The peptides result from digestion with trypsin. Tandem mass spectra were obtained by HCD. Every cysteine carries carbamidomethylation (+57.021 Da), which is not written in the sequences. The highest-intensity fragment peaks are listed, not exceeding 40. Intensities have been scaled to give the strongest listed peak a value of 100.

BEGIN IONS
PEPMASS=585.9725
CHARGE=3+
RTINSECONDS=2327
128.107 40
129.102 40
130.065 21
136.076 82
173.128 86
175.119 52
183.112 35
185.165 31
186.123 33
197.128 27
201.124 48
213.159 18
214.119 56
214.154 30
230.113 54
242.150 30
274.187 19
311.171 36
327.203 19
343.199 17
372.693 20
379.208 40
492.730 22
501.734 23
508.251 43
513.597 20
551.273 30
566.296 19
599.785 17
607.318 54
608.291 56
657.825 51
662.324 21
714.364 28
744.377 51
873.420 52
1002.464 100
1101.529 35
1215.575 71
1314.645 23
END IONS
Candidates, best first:
  VTQLVNVEEHVEGFR (99%)
Theoretical neutral mass: 1754.8951 Da
Precursor error: +0.3 ppm
Intensity explained: 81%
Bond coverage: 12 of 14
Precursor neutral mass: 1754.896 Da
Peaks accounted for: 1002.46 [y8]; 173.13 [a2]; 1215.58 [y10]; 214.12 [int. VN]; 608.29 [y10^2]; 607.32 [y5]; 230.11 [int. TQ]; 175.12 [y1]; 873.42 [y7]; 657.83 [y11^2]; 744.38 [y6]; 201.12 [b2]; 508.25 [y4]; 379.21 [y3]; 311.17 [b3-18]; 183.11 [b2-18]; 1101.53 [y9]; 186.12 [int. VN-28]; 185.17 [int. LV-28]; 214.15 [int. QL-28]; 242.15 [int. QL]; 551.27 [y9^2]; 714.36 [y12^2]; 501.73 [y8^2]; 1314.65 [y11]; 492.73 [y8-18^2]; 372.69 [y6^2]; 327.20 [int. LVN]; 566.30 [b10-18^2]; 213.16 [int. LV]; 343.20 [int. TQL]